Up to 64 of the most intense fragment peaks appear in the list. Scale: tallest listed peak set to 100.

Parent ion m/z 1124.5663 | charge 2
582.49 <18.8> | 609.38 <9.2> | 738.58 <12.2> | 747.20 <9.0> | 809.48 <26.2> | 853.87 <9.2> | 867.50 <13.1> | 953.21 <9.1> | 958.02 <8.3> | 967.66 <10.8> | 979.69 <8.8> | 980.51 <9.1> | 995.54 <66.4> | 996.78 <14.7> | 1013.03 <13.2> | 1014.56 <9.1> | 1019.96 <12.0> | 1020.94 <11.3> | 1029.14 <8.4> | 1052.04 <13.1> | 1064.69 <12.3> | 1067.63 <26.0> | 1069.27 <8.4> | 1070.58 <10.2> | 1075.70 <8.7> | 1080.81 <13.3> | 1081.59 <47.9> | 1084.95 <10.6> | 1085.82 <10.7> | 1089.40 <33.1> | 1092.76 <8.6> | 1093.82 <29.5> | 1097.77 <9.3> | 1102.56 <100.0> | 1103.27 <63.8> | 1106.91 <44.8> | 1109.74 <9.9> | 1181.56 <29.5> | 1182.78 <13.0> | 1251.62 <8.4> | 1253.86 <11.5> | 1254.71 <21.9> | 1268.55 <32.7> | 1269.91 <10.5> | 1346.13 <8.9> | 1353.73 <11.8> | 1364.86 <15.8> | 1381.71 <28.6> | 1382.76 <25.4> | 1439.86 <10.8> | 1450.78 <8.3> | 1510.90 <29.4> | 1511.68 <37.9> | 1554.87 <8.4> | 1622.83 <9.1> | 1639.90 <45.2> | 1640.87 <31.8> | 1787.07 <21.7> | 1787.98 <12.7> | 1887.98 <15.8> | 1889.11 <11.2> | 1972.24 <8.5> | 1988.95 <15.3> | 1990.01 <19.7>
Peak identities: 609.38: y5; 738.58: y6; 867.50: y7; 980.51: y8; 1067.63: y9; 1382.76: y11; 1439.86: y12; 1069.27: y19++; 809.48: b8; 995.54: b10; 1181.56: b11; 1268.55: b12; 1381.71: b13; 1510.90: b14; 1639.90: b15; 1887.98: b17; 1988.95: b18; 1251.62: b12-NH3; 1622.83: b15-NH3; 1353.73: a13; 1640.87: b15 13C; 1889.11: b17 13C; 1990.01: b18 13C
Candidates, best first:
1) [Gln->pyro-Glu]-QSGLGRLNGEWSLEEFTTLK (prob. 99%)
Chemical formula: C100H154N26O33
Mass error: +0.4 ppm
Explained intensity: 40%
Protein match: Benzaldehyde dehydrogenase YfmT (yfmT, O06478)
Protein positions: 453-472
Taxon: Bacillus subtilis
Precursor neutral mass: 2247.118 Da
Residues the ladder does not order: S2-N8, F16-T17, L19-K20

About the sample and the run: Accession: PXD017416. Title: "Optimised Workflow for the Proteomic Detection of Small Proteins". organism=Bacillus subtilis subsp. subtilis str. 168. Recorded for this sample: strain: 168 trp+; material: cells; extract: Lys-C digest; method: LTQ Orbitrap Elite, CID. The data were collected using CID fragmentation. MS2 resolution: low (0.5 m/z tolerance).